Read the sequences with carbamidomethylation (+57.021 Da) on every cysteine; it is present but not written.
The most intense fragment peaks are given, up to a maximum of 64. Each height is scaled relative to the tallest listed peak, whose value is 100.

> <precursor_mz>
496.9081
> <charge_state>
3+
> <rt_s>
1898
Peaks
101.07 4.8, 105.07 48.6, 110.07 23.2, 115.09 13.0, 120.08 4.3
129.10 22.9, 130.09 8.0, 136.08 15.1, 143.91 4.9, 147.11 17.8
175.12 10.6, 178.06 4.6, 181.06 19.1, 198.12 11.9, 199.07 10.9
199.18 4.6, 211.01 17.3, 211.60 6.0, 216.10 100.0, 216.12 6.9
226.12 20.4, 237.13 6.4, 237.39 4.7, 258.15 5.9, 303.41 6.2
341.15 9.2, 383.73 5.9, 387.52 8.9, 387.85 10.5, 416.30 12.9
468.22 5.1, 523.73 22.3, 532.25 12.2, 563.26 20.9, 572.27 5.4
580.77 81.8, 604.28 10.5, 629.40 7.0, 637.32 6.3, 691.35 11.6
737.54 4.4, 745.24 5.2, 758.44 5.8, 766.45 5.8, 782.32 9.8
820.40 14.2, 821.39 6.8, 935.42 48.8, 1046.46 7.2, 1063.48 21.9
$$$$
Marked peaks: b2 216.10, y9++ 580.77, y7 935.42, y8-NH3++ 523.73, y8 1063.48, internal PQ 226.12, y6 820.40, y3 416.30, y8++ 532.25, internal PQ-CO 198.12, b2-NH3 199.07, y1 175.12, y9+++ isotope 387.85, internal PQD 341.15, y9+++ 387.52, y8-NH3 1046.46, y10++ 637.32, y7++ 468.22, imm. Q 101.07
Matches:
  SQLPQDECDKLR 99%
Mods: only the fixed ones
Molecular formula: C60H101N19O23S
Intensity explained: 55%
Bond coverage: 7 of 11
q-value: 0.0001
Measured neutral mass: 1487.702 Da

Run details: Peptides were produced with trypsin as the protease. MS2 spectra: HCD, acquired on Q Exactive.